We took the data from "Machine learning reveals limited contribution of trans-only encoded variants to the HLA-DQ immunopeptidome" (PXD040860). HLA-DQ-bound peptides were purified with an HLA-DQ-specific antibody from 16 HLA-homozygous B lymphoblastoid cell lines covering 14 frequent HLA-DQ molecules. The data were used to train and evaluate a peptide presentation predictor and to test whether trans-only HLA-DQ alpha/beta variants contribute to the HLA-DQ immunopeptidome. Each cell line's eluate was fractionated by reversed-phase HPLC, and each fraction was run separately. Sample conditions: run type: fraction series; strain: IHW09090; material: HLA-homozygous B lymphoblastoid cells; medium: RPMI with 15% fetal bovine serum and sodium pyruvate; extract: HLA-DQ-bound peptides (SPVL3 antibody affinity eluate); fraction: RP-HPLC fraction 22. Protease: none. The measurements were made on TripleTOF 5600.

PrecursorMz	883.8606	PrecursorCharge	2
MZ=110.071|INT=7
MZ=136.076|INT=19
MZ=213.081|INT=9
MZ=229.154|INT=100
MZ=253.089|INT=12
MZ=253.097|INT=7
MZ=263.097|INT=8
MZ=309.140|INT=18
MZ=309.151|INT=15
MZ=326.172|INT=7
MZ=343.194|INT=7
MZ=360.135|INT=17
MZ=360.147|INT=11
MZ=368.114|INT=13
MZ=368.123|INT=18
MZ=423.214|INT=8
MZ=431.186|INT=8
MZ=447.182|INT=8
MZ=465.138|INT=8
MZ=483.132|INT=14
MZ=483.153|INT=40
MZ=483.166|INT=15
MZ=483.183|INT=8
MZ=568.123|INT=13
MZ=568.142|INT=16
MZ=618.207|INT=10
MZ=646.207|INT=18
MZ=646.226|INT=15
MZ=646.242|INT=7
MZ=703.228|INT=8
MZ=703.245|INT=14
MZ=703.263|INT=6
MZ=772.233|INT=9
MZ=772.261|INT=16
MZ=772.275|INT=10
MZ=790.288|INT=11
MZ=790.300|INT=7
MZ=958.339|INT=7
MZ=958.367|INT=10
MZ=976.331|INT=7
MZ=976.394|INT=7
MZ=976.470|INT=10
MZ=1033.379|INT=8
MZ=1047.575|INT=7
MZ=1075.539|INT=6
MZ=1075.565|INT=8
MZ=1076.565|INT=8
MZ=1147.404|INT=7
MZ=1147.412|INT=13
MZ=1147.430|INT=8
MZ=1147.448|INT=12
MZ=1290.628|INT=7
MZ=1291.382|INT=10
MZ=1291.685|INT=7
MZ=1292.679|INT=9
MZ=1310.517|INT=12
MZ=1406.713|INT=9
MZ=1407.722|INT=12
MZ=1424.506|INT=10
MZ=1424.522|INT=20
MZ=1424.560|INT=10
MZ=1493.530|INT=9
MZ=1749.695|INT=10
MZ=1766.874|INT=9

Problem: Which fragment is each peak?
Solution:
| m/z | ion |
|---|---|
| 229.154 | y2 +PL |
| 343.194 | y3 +N |
| 368.123 | b3 +DDH |
| 483.153 | b4 +D |
| 646.207 | b5 +Y |
| 703.228 | b6 +G |
| 976.331 | b8 +SW |
| 1033.379 | b9 +G |
| 1147.404 | b10 +N |
| 1424.506 | b12 +YN |
| 326.172 | y3-17 |
| 465.138 | b4-18 |
| 772.261 | b7-18 |
| 958.339 | b8-18 |
| 110.071 | imm(H) |
| 136.076 | imm(Y) |

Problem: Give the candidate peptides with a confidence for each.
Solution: DDHDYGSWGNYNNPL - secure, 99%

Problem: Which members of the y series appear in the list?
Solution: y2 and y3.

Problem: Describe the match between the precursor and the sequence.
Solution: Error in ppm: +5.5 (calculated m/z 883.8557).

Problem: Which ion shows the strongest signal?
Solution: The signal at m/z 229.154 is annotated y2: the last 2 residues (PL), charge 1+.

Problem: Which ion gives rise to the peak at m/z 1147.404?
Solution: The ion observed at m/z 1147.404 is b10. It represents the first 10 residues (DDHDYGSWGN), charge 1+.